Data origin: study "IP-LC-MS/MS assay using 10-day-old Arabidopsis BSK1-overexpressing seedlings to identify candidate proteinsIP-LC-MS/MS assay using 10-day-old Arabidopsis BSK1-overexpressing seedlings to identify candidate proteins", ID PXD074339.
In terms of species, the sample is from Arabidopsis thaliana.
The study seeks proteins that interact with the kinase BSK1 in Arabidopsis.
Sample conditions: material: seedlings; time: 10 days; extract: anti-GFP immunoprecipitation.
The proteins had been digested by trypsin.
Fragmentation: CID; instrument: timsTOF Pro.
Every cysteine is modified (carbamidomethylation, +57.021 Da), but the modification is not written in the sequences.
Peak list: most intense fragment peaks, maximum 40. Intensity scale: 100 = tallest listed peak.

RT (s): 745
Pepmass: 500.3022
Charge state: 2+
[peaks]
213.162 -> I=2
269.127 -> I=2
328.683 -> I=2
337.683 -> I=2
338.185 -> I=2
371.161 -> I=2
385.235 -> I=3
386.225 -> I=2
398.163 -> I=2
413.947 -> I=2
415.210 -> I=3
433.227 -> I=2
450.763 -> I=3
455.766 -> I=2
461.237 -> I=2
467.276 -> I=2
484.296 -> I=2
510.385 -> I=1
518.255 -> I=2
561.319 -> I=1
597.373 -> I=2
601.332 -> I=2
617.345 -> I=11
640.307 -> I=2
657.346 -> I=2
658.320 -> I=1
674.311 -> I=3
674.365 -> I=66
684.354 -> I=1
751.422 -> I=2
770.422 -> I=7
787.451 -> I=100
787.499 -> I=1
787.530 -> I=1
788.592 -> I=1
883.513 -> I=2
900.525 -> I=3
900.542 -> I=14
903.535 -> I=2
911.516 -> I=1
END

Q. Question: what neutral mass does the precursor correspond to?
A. Subtract 1.00728 from the m/z and multiply the result by 2: 998.590 Da.

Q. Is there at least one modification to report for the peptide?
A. No, none.

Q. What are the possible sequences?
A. VLLGGKQER
Est. probability: 99%

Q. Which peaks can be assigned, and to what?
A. b2 (213.162), y6-H2O 2+ (328.683), y6 2+ (337.683), y8 2+ (450.763), y5 (617.345), y6-NH3 (657.346), y6 (674.365), y7-NH3 (770.422), y7 (787.451), y8-NH3 (883.513), y8 (900.525)

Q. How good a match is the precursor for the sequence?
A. The deviation from the calculated m/z of 500.3009 is +2.6 ppm.

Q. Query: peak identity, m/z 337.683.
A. It is y6 2+ at m/z 337.683: the last 6 residues (GGKQER), charge 2+.